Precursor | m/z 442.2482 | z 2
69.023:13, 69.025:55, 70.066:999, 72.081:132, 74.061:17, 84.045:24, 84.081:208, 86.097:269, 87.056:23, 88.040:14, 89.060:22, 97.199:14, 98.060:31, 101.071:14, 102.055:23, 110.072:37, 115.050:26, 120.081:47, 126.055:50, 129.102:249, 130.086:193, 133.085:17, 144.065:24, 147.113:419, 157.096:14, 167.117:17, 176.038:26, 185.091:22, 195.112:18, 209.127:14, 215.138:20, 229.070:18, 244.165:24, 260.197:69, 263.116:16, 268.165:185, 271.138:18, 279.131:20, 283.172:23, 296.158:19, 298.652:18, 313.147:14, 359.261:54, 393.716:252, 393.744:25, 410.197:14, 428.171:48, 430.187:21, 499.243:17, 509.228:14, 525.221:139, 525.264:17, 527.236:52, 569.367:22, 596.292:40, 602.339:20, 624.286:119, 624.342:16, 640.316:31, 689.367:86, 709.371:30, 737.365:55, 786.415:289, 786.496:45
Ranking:
1. PPSQDVLK (0.99)
PTMs: none
Molecular formula: C39H66N10O13
Mass error: +0.9 ppm
Cleavages seen: 7 of 7
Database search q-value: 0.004
Protein: Myosin, essential light chain (mlc-3, P53014)
Residues: 3-10
Protein's organism: Caenorhabditis elegans
Specificity: one end was not made by the enzyme
Order not fixed by the main ion series: none
Fragment assignments: 70.066 (immonium P), 72.081 (immonium V), 86.097 (immonium L/I), 130.086 (y1-NH3+), 147.113 (y1+), 157.096 (internal PS-CO), 167.117 (a2+), 185.091 (internal PS), 195.112 (b2+), 260.197 (y2+), 313.147 (internal PSQ), 359.261 (y3+), 393.716 (y7++), 410.197 (b4+), 428.171 (internal PSQD), 430.187 (internal SQDV), 525.221 (b5+), 527.236 (internal PSQDV), 596.292 (a6+), 602.339 (y5+), 624.286 (b6+), 689.367 (y6+), 737.365 (b7+), 786.415 (y7+)

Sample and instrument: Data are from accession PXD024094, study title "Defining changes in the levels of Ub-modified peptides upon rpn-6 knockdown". The biological material was derived from Caenorhabditis elegans. Sample details: material: whole worms; genotype: wild type; time: day 5 of adulthood; extract: diGly (K-ε-GG) peptide enrichment; treatment: vector RNAi (control). The digesting enzyme was trypsin. Fragmentation: HCD; instrument: Q Exactive HF.